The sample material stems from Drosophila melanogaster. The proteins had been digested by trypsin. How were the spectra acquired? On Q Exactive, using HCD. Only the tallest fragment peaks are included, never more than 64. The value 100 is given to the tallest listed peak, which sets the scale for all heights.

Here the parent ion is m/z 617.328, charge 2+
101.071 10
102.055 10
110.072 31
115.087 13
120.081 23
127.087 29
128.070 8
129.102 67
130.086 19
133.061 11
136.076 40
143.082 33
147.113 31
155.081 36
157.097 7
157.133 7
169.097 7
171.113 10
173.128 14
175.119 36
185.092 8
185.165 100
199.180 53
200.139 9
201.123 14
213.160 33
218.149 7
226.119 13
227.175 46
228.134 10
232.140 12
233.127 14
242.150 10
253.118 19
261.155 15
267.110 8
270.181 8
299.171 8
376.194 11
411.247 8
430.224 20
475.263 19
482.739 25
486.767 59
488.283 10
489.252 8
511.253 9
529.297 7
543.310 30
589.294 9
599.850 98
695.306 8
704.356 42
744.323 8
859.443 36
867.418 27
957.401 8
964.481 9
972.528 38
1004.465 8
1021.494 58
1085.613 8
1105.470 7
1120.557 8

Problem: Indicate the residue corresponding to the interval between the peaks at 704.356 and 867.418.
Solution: gap=163.062; residue=tyrosine (Y); residue mass=163.063

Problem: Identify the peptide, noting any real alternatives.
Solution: IVGPYSENLNK
Chance of being right: 0.99

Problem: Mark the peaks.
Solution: {"185.17": "a2", "129.10": "y1-18", "1021.49": "y9", "704.36": "y6", "136.08": "imm Y", "213.16": "b2", "147.11": "y1", "867.42": "y7", "482.74": "y8(2+)", "130.09": "y1-17", "261.16": "y2", "102.06": "imm E", "488.28": "y4", "964.48": "y8", "511.25": "y9(2+)", "1120.56": "y10", "1004.47": "y9-17", "270.18": "b3"}

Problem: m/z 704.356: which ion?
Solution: The ion y6 gives the peak at m/z 704.356; it corresponds to the last 6 residues (SENLNK), charge 1+.

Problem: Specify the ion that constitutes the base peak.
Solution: At m/z 185.165 the ion is a2, which denotes the first 2 residues (IV), charge 1+, minus CO.

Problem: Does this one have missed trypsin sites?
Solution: No.